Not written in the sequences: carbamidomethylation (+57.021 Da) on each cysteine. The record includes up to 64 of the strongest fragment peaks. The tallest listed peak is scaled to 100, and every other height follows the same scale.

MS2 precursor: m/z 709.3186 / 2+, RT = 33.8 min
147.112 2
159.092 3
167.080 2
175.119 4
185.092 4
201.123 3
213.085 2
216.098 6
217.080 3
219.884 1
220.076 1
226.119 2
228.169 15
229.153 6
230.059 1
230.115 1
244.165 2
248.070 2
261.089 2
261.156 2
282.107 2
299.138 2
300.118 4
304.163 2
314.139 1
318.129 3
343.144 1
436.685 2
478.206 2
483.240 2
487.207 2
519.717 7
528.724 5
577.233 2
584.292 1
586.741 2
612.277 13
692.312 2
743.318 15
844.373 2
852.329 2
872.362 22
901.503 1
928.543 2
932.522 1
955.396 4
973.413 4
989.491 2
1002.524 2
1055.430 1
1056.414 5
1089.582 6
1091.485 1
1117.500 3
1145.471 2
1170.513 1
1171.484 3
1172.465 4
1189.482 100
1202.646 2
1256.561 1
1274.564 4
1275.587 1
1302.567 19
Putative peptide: RYYEMETTDLP, confident
Modifications: none; Error: -0.3 ppm; Intensity explained: 66%; Precursor neutral mass: 1416.623 Da; Peptide ends: one end was not made by the enzyme
Peak identities:
- y(2) +LP, 229.153
- b(3) +RYY, 483.240
- b(4) +E, 612.277
- b(5) +M, 743.318
- b(6) +E, 872.362
- b(6)^2, 436.685
- b(7) +T, 973.413
- b(7)^2, 487.207
- b(9) +TD, 1189.482
- b(10) +L, 1302.567
- b(7)-H2O, 955.396
- b(7)-H2O^2, 478.206
- b(8)-H2O^2, 528.724
- b(9)-H2O, 1171.484
- b(9)-NH3, 1172.465
- a(10), 1274.564
- TD internal, 217.080
- EM internal, 261.089
- TTD-H2O internal, 300.118
- TTD internal, 318.129

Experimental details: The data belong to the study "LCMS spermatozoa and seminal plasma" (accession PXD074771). The sample material stems from Equus caballus. Paired proteomic comparison of seminal plasma and spermatozoa fractions obtained from the same ejaculates of adult stallions. The aim is to compare abundance-based functional specialization between the two semen compartments. Digestion: trypsin. The spectra come from Q Exactive HF, and fragmentation was by HCD.